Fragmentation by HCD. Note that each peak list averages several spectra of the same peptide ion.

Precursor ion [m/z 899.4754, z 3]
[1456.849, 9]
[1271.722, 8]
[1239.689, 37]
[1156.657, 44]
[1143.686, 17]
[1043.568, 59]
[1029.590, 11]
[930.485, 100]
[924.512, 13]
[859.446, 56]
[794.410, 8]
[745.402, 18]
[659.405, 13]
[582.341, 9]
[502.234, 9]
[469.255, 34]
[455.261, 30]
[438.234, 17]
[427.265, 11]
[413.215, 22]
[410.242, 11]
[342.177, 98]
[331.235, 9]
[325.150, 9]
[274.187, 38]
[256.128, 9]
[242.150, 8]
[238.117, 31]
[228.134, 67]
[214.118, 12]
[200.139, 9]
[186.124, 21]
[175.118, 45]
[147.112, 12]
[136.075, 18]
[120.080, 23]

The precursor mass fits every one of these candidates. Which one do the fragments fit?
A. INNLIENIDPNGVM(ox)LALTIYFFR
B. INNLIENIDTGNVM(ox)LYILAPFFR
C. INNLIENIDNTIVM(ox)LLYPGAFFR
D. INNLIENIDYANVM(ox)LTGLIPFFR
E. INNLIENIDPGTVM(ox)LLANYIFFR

It's E: INNLIENIDPGTVM(ox)LLANYIFFR.

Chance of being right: 0.99
Peak assignments: 120.080 -> imm(F); 136.075 -> imm(Y); 175.118 -> y1; 200.139 -> a2; 228.134 -> b2; 238.117 -> int(PGT-H2O); 256.128 -> int(PGT); 325.150 -> b3-NH3; 342.177 -> b3; 427.265 -> a4; 438.234 -> b4-NH3; 455.261 -> b4; 469.255 -> y3; 502.234 -> int(PGTVM(ox)); 582.341 -> y4; 745.402 -> y5; 794.410 -> b7-NH3; 859.446 -> y6; 924.512 -> b8; 930.485 -> y7; 1043.568 -> y8; 1156.657 -> y9; 1239.689 -> y10-CH4SO